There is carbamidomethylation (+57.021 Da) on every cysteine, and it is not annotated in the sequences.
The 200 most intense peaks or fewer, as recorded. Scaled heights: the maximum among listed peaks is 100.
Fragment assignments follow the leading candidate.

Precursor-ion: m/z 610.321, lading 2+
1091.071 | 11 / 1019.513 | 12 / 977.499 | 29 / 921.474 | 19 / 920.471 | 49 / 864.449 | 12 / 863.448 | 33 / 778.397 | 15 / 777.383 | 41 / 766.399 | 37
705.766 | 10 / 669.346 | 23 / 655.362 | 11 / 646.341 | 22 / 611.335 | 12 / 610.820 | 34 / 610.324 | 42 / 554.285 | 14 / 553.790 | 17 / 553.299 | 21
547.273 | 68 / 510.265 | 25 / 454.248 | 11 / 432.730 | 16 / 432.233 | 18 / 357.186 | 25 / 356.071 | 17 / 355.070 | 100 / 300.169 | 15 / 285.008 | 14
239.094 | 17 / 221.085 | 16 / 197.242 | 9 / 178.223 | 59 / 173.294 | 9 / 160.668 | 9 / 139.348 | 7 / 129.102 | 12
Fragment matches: 300.169 [b2], 357.186 [b3], 432.233 [y7²⁺], 432.730 [y7²⁺ 13C], 454.248 [b4], 554.285 [y4-H2O], 610.324 [precursor²⁺], 610.820 [precursor²⁺ 13C], 669.346 [y5], 766.399 [y6], 863.448 [y7], 864.449 [y7 13C], 920.471 [y8], 921.474 [y8 13C], 977.499 [y9]
Peptide: K(gg)GGPPPPNWR, very strong, 99%
Modifications: a diglycine remnant of ubiquitin on K1; Theoretical neutral mass: 1218.6258 Da; Matched intensity: 41%; Source protein: Catenin delta-1 (CTNND1, O60716); Residues: 355-364; Species: Homo sapiens; Neutral mass: 1218.627 Da

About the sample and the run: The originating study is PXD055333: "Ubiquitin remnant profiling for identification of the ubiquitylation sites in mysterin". The sample derives from Homo sapiens. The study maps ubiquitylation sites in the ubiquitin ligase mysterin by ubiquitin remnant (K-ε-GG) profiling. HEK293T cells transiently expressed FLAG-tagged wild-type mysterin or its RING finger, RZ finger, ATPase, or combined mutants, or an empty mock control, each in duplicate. Recorded for this sample: strain: HEK293T; material: cells; genotype: mysterin RING finger mutant (H4014N) overexpression; extract: K-ε-GG ubiquitin remnant peptide enrichment. The enzyme used for digestion was trypsin. MS instrument: Orbitrap Fusion Lumos | fragmentation: HCD.